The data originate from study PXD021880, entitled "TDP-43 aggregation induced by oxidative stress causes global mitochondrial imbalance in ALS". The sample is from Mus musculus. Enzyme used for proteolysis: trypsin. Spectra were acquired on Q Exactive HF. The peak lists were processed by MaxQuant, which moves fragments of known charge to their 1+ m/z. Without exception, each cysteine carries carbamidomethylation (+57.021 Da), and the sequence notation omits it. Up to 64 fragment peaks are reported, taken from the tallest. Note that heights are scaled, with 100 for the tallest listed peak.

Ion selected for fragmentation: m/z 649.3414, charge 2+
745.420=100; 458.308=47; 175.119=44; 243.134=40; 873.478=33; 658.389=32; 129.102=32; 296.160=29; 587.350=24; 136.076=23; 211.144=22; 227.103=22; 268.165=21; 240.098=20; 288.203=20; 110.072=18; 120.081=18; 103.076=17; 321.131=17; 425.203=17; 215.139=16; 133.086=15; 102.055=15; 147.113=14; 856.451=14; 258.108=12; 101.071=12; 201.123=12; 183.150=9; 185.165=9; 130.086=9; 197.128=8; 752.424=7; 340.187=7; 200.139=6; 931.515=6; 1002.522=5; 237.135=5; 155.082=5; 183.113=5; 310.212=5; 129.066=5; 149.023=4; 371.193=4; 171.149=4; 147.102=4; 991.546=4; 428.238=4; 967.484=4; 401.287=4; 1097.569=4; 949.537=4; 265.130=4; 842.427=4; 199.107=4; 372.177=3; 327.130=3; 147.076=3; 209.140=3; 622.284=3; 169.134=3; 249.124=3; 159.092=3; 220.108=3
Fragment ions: 101.071 is immonium Q, 102.055 is immonium E, 155.082 is a2, 175.119 is y1, 215.139 is int. LE-CO, 240.098 is int. EQ-H2O, 243.134 is int. LE, 258.108 is int. EQ, 268.165 is a3, 288.203 is y2, 296.160 is b3, 371.193 is int. LEQ, 401.287 is y3, 425.203 is b4, 428.238 is y8-H2O²⁺, 458.308 is y4, 587.350 is y5, 622.284 is b6-H2O, 658.389 is y6, 745.420 is y7, 856.451 is y8-NH3, 873.478 is y8, 1002.522 is y9
Potential peptides:
1. [-17.0265]-QALEQSAEGLIR: near certain
Modifications: cyclisation to pyroglutamate on the N-terminus
Theoretical neutral mass: 1296.6674 Da
Precursor mass error: +0.7 ppm
Bonds covered: 9 of 11
Source protein: Lysine-rich nucleolar protein 1 (Knop1, Q9Z2Q2)
Organism: Mus musculus
Measured neutral mass: 1296.668 Da
Residues whose order the peaks leave open: Q1-L3